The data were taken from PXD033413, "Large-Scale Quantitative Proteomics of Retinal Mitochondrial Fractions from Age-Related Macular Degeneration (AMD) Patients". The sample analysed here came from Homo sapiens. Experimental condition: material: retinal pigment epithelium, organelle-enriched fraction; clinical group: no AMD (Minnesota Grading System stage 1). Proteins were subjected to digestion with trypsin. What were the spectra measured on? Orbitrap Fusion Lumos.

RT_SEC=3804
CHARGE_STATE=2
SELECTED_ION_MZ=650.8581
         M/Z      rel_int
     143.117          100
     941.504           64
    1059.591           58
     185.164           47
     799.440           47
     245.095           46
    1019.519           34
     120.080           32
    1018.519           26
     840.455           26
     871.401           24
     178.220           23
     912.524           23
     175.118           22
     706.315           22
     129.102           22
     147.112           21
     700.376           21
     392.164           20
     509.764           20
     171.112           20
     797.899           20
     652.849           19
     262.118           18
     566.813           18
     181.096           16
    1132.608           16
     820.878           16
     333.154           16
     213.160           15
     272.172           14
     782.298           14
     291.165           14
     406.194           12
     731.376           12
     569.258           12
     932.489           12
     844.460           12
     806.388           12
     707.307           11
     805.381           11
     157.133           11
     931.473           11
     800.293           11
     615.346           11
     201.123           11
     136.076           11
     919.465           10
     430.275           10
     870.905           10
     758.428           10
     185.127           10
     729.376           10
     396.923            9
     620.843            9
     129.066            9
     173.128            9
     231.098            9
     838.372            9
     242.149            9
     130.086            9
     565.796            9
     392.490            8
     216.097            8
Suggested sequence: unknown